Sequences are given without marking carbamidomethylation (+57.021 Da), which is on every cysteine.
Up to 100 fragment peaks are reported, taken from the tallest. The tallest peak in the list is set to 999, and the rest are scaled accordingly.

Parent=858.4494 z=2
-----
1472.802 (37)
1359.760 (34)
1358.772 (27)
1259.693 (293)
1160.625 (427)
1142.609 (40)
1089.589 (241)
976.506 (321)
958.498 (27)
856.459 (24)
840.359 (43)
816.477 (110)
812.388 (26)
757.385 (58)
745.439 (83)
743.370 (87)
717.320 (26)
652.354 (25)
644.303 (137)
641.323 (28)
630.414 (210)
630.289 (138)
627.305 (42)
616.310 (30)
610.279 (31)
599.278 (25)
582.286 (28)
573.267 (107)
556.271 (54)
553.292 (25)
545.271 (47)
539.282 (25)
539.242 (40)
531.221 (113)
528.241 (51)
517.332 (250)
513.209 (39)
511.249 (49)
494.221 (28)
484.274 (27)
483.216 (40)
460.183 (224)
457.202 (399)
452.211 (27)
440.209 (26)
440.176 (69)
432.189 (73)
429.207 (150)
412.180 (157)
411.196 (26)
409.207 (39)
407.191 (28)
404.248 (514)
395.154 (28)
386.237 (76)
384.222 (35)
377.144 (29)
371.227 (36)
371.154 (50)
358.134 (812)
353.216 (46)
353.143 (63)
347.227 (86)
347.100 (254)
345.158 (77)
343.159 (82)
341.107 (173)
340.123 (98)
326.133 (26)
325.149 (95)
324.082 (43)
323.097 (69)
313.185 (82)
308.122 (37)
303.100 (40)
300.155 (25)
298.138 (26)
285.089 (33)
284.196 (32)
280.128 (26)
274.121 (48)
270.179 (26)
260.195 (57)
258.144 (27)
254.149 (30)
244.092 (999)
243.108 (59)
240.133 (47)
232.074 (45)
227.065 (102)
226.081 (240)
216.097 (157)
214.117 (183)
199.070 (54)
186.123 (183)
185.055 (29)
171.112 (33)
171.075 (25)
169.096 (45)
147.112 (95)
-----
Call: NENVVALCADLIGSLK
Confidence in the match: very high
Chemical formula: C73H126N20O25S; Calculated monoisotopic mass: 1714.8924 Da; Error: -4.7 ppm; Explained intensity: 76%; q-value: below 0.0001
Labelled peaks: 244.09 (b2), 358.13 (b3), 404.25 (y4), 1160.63 (y11), 457.20 (b4), 976.51 (y9), 1259.69 (y12), 347.10 (internal-CAD), 517.33 (y5), 1089.59 (y10), 226.08 (b2-H2O), 460.18 (internal-LCAD), 630.41 (y6), 186.12 (internal-NV-CO), 214.12 (internal-NV), 341.11 (b3-NH3), 216.10 (a2), 429.21 (a4), 816.48 (y8), 227.07 (b2-NH3), 340.12 (b3-H2O), 147.11 (y1), 325.15 (internal-ENV-H2O), 347.23 (y3), 745.44 (y7), 313.19 (internal-NVV), 343.16 (internal-ENV), 345.16 (internal-ALC), 386.24 (y4-H2O), 440.18 (b4-NH3), 260.20 (y2), 556.27 (b5), 274.12 (internal-LC), 240.13 (internal-IGS-H2O), 232.07 (internal-CA), 627.31 (b6), 539.24 (b5-NH3), 1142.61 (y11-H2O), 1472.80 (y14), 371.23 (internal-LIGS), 384.22 (internal-NVVA), 171.11 (internal-VA), 284.20 (internal-VAL), 610.28 (b6-NH3), 1358.77 (y13), 258.14 (internal-IGS), 958.50 (y9-H2O), 270.18 (internal-VVA), 300.16 (internal-ADL)

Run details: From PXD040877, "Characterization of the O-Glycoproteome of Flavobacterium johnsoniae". The biological source of the sample is Flavobacterium johnsoniae UW101. Conditions of this sample: strain: UW101; material: soluble fraction; extract: SDS-PAGE gel bands, trypsin digest. Peptides were generated by digestion with trypsin. MS used: Orbitrap Fusion Lumos.